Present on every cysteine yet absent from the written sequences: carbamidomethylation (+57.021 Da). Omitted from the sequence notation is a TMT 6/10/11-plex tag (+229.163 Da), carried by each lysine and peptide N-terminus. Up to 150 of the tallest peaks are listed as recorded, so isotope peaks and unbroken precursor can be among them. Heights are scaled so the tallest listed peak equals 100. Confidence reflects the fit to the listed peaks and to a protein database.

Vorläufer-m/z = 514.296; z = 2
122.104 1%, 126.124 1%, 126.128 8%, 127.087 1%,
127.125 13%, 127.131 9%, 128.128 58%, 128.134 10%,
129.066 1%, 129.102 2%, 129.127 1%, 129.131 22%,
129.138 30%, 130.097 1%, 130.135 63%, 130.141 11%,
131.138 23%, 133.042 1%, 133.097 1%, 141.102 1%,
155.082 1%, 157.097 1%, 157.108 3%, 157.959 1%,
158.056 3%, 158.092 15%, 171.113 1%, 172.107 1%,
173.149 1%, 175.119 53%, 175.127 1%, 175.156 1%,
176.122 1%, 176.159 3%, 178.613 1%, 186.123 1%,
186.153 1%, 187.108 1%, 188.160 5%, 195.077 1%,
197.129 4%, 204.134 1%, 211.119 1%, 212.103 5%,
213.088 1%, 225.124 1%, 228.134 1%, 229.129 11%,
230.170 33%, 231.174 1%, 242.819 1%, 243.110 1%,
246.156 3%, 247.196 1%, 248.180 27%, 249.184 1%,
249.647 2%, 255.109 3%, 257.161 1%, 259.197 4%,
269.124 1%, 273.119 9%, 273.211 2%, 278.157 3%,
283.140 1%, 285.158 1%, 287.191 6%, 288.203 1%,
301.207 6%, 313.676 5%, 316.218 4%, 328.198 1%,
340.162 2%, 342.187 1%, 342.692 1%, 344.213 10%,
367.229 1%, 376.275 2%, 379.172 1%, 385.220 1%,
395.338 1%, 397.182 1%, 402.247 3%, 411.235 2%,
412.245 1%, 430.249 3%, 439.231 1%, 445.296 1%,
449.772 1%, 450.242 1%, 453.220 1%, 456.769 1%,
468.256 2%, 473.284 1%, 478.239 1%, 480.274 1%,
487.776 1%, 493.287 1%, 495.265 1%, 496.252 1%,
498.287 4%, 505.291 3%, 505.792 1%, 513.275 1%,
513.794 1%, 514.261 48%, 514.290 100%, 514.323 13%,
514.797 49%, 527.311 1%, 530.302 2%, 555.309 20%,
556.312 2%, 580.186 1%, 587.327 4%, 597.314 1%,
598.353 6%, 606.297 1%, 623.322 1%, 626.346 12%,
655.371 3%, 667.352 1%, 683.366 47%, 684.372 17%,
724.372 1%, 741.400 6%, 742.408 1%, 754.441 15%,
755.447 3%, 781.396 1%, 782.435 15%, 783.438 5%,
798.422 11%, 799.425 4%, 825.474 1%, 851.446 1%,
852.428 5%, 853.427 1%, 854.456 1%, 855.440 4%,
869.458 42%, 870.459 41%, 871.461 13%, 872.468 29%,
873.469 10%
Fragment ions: 175.119 -> y1; 246.156 -> y2; 402.247 -> y4; 473.284 -> y5; 530.302 -> y6; 587.327 -> y7; 741.400 -> y9; 287.191 -> b1; 344.213 -> b2; 498.287 -> b4; 555.309 -> b5; 626.346 -> b6; 683.366 -> b7; 782.435 -> b8; 157.108 -> y1-H2O; 158.092 -> y1-NH3; 229.129 -> y2-NH3; 328.198 -> y3-NH3; 385.220 -> y4-NH3; 667.352 -> y8-NH3; 724.372 -> y9-NH3; 480.274 -> b4-H2O; 259.197 -> a1; 316.218 -> a2; 527.311 -> a5; 598.353 -> a6; 655.371 -> a7; 754.441 -> a8; 505.291 -> precursor-H2O++; 127.087 -> int(GP-CO); 129.066 -> int(GA); 129.102 -> int(GV-CO); 155.082 -> int(GP); 157.097 -> int(GV); 171.113 -> int(VA); 212.103 -> int(GPG); 228.134 -> int(AGV); 243.110 -> int(GGAG); 269.124 -> int(GPGG); 283.140 -> int(PGGA); 285.158 -> int(GAGV); 340.162 -> int(PGGAG); 439.231 -> int(PGGAGV); 230.170 -> tag ion; 126.124 -> tag reporter; 126.128 -> tag reporter; 127.125 -> tag reporter; 127.131 -> tag reporter; 128.128 -> tag reporter; 128.134 -> tag reporter; 129.127 -> tag reporter; 129.131 -> tag reporter; 129.138 -> tag reporter; 130.135 -> tag reporter; 130.141 -> tag reporter; 131.138 -> tag reporter; 176.122 -> y1 iso1; 231.174 -> tag ion iso1; 505.792 -> precursor-H2O++ iso1; 556.312 -> b5 iso1; 684.372 -> b7 iso1; 742.408 -> y9 iso1; 755.447 -> a8 iso1; 783.438 -> b8 iso1
Top hit: GGPGGAGVAR
Match confidence: 99%
Monoisotopic mass: 1026.5773 Da
Share of listed intensity explained: 54%
Protein match: Neurogranin (NRGN, Q92686)
Protein's organism: Homo sapiens
Measured neutral mass: 1026.577 Da
Order not fixed by the main ion series: none

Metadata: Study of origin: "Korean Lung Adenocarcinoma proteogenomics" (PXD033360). Organism: Homo sapiens. Experimental condition: material: lung tissue; clinical group: never-smoker lung adenocarcinoma without EGFR or ALK alteration; extract: tryptic peptides, high-pH reversed-phase fraction, global proteome; fraction: 1. Digest: trypsin. Acquisition: HCD on Q Exactive.